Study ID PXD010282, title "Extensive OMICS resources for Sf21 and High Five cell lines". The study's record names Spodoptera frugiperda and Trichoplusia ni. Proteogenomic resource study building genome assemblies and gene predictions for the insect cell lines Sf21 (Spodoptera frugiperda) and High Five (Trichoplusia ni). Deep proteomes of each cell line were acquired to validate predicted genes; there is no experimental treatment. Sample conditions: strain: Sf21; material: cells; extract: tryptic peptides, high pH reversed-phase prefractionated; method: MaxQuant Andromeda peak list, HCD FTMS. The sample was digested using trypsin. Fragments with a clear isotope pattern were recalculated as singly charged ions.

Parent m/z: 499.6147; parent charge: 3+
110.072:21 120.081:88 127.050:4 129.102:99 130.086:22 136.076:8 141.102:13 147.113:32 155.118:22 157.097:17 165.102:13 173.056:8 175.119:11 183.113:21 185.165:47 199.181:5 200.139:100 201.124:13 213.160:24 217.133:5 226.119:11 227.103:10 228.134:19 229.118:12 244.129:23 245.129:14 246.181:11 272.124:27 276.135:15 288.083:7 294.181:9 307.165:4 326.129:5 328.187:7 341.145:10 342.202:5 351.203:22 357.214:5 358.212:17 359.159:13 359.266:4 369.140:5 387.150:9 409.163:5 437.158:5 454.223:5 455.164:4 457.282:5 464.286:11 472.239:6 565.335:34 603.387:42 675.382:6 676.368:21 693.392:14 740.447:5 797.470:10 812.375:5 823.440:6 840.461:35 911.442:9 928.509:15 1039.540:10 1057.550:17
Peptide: NILVEMGHPFIVK
Conf.: firm
Mods: none
Theoretical neutral mass: 1495.8221 Da
Share of listed intensity explained: 48%
Bond coverage: 9 of 12
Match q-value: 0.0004
Observed mass: 1495.822 Da
Order not fixed by the main ion series: N1-I2, L3-V4, P9-F10
Assigned peaks:
| m/z | ion |
|---|---|
| 147.11 | y1 |
| 246.18 | y2 |
| 359.27 | y3 |
| 603.39 | y5 |
| 740.45 | y6 |
| 797.47 | y7 |
| 928.51 | y8 |
| 1057.55 | y9 |
| 228.13 | b2 |
| 129.10 | y1-H2O |
| 130.09 | y1-NH3 |
| 1039.54 | y9-H2O |
| 200.14 | a2 |
| 326.13 | MGH internal |
| 342.20 | LVE internal |
| 358.21 | PFI internal |
| 457.28 | PFIV internal |
| 110.07 | imm. H |
| 120.08 | imm. F |